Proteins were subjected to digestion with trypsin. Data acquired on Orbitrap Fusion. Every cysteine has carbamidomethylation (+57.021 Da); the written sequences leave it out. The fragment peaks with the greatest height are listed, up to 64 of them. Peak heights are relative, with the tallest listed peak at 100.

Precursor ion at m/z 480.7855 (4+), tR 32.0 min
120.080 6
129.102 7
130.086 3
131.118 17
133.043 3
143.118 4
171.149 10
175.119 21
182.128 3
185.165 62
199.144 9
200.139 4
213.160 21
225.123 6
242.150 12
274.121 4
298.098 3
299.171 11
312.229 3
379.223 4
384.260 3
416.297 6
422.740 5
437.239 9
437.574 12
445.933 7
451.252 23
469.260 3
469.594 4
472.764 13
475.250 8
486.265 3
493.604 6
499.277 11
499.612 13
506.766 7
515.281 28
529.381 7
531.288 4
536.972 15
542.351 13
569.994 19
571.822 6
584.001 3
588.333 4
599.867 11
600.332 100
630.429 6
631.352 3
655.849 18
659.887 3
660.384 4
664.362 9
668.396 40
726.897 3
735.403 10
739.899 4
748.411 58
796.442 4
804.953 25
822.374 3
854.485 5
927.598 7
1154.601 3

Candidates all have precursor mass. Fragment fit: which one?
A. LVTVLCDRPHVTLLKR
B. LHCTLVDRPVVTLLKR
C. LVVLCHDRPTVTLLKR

The answer is C. b and y ion matches: 7 for A, 4 for B and 17 for C.

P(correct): 0.99
Peak annotations:
* 133.043 = imm. C(cam)
* 171.149 = int VV-CO
* 175.119 = y1
* 185.165 = a2
* 199.144 = int VV
* 200.139 = y3-NH3++
* 213.160 = b2
* 274.121 = int LC
* 298.098 = int CH
* 312.229 = b3
* 416.297 = y3
* 445.933 = y11+++
* 499.277 = y12+++
* 499.612 = y12+++ iso1
* 529.381 = y4
* 536.972 = y13+++
* 542.351 = y9++
* 569.994 = y14+++
* 599.867 = y10++
* 630.429 = y5
* 659.887 = y11-NH3++
* 660.384 = y11-NH3++ iso1
* 668.396 = y11++
* 739.899 = y12-NH3++
* 748.411 = y12++
* 796.442 = y13-NH3++
* 804.953 = y13++
* 854.485 = y14++
* 927.598 = y8